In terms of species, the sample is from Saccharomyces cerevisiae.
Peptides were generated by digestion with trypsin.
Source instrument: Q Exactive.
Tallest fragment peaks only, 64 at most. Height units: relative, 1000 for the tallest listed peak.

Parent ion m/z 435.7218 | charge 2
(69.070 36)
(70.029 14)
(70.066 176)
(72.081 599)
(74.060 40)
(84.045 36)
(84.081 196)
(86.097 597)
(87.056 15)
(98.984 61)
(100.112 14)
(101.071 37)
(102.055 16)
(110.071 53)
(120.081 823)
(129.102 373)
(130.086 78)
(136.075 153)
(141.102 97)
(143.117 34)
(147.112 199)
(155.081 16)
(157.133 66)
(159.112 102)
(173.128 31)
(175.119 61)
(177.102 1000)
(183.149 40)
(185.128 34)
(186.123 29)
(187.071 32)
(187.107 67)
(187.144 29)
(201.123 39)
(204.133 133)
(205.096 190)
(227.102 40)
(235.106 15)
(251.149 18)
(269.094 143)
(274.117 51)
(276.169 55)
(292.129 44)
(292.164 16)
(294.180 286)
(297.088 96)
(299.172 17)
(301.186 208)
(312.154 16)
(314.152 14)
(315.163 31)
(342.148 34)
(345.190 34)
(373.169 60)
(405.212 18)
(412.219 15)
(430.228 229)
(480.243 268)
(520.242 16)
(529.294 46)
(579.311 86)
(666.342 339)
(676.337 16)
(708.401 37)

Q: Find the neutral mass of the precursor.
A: With 1.00728 as the proton mass, (m/z − 1.00728) × 2 = 869.429 Da.

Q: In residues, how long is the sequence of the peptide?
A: It contains 8 residues.

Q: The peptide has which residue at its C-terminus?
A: Lysine (K)

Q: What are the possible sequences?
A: GFSVGEFK - near certain, 99%

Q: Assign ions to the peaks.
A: {"147.112": "y1", "294.180": "y2", "480.243": "y4", "579.311": "y5", "666.342": "y6", "205.096": "b2", "292.129": "b3", "129.102": "y1-H2O", "130.086": "y1-NH3", "276.169": "y2-H2O", "405.212": "y3-H2O", "274.117": "b3-H2O", "177.102": "a2", "159.112": "SV-CO internal", "187.071": "GE internal", "187.107": "SV internal", "235.106": "FS internal", "373.169": "SVGE internal", "72.081": "V immonium", "84.045": "E-H2O immonium", "84.081": "K-NH3 immonium", "102.055": "E immonium", "120.081": "F immonium"}

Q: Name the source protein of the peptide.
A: Cullin-8 (RTT101, P47050), residues 812 to 819.

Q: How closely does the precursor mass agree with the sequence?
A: Taking 435.7214 as the calculated m/z, the error equals +0.8 ppm.

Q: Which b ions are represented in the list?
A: b2 and b3.

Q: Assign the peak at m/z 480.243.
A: m/z 480.243: y4, the last 4 residues (GEFK), charge 1+.